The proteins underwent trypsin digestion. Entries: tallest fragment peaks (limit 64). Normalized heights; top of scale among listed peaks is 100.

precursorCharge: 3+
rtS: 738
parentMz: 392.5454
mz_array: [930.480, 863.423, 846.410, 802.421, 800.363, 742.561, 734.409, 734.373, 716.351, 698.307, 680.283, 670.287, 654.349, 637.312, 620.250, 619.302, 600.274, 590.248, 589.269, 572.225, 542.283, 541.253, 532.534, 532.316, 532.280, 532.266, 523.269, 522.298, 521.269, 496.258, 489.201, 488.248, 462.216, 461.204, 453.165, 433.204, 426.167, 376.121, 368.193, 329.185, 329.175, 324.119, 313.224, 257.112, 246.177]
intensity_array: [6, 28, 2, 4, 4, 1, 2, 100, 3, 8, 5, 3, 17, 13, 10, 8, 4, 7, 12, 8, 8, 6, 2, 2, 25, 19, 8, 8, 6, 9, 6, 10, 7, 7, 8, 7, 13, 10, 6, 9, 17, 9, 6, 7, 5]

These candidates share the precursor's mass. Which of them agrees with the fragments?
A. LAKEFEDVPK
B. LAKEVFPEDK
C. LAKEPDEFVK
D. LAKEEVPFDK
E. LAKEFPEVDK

Best fit: C

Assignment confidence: 0.99
Identified fragments:
- 246.177: y2
- 522.298: y4
- 637.312: y5
- 734.373: y6
- 863.423: y7
- 496.258: y8++
- 313.224: b3
- 654.349: b6
- 619.302: y5-H2O
- 716.351: y6-H2O
- 523.269: y9-NH3++
- 329.185: internal-AKE
- 489.201: internal-PDEF